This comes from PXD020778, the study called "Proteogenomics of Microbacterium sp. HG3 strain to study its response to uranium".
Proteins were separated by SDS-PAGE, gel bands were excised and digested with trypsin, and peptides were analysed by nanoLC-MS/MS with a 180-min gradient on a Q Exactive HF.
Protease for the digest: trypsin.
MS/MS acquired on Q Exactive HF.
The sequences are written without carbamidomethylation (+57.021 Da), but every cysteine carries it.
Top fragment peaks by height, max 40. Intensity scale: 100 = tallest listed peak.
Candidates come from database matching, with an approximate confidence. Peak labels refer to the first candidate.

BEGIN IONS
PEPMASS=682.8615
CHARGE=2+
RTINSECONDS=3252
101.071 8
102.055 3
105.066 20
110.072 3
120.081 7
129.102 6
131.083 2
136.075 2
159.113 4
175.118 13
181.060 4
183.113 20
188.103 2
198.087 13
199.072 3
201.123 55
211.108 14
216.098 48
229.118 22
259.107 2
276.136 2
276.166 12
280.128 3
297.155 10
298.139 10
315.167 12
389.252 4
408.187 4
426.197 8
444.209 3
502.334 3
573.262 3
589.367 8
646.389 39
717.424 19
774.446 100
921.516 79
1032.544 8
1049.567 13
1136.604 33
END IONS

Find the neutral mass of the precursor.
1363.708 Da = 2 × (m/z − 1.00728).

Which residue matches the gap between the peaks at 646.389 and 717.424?
The separation is 71.035, consistent with alanine (A) at residue mass 71.037.

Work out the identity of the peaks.
immonium Q (101.07); a(1) (102.06); immonium F (120.08); y(1) (175.12); internal SQ-28 (188.10); internal SQ-18 (198.09); a(2) (201.12); b(2)-18 (211.11); internal SQ (216.10); b(2) (229.12); internal QF (276.14); y(2) (276.17); internal VSQ-18 (297.16); b(3)-18 (298.14); internal VSQ (315.17); y(3) (389.25); b(4)-18 (426.20); b(4) (444.21); y(4) (502.33); b(5)-18 (573.26); y(5) (589.37); y(6) (646.39); y(7) (717.42); y(8) (774.45); y(9) (921.52); y(10)-17 (1032.54); y(10) (1049.57); y(11) (1136.60)

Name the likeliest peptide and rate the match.
EVSQFGAGSLITR 99%

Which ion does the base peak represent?
It is y(8) at m/z 774.446: the last 8 residues (GAGSLITR), charge 1+.

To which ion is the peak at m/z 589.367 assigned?
That peak, m/z 589.367, is y(5): the last 5 residues (SLITR), charge 1+.